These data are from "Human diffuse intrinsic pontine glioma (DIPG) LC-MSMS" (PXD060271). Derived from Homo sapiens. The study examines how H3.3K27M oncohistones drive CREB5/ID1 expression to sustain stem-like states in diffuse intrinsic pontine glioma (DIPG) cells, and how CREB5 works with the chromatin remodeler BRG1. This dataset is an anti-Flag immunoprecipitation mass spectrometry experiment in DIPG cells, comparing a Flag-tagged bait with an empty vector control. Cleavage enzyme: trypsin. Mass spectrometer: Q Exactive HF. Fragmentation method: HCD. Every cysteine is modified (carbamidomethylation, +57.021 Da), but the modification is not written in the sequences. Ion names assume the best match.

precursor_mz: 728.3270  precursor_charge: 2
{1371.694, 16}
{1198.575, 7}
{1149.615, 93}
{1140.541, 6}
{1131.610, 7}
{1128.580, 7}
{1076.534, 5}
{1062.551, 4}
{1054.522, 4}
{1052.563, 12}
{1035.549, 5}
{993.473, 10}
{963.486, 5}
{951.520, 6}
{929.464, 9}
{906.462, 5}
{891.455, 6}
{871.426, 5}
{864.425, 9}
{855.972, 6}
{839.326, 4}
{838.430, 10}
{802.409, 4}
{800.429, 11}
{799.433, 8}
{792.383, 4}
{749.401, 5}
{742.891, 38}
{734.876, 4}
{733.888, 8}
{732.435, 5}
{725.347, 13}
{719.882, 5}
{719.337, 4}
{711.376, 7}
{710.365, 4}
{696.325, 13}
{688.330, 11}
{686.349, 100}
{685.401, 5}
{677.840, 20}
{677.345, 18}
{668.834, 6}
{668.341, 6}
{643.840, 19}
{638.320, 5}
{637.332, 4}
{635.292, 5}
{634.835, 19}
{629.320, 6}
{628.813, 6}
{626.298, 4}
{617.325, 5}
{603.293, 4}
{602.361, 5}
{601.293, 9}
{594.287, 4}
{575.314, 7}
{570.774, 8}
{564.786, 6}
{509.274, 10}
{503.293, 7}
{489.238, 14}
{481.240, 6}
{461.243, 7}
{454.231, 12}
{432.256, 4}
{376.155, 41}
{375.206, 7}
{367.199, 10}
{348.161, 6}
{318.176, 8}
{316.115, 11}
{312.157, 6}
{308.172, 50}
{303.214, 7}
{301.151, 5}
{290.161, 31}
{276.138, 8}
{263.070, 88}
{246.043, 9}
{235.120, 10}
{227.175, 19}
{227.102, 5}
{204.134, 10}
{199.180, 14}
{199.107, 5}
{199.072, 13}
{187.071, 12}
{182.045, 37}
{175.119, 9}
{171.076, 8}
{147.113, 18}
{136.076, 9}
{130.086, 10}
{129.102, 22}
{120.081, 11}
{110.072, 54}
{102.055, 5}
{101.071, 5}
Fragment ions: Imm-E = 102.06; Imm-F = 120.08; y1+ = 175.12; b2+ = 187.07; y2+ = 303.21; b3+ = 316.12; y6++ = 375.21; y3+ = 432.26; y4+ = 503.29; y9++ = 570.77; y5+ = 602.36; y10-CH4SO++ = 603.29; y10-H2O++ = 626.30; y10++ = 635.29; y6-CH4SO+ = 685.40; prec-CH4SO++ = 696.33; y6+ = 749.40; y7-CH4SO+ = 800.43; y7+ = 864.43; y8-CH4SO+ = 929.46; y8+ = 993.47; y9-CH4SO+ = 1076.53; y9+ = 1140.54
Proposed peptides:
- ADEFEDM[Oxidation]VAEKR (90%)
Elemental formula: C60H94N16O24S
Calculated mass: 1454.6348 Da
Precursor error: +3.2 ppm
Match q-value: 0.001
Specificity: one end was not made by the enzyme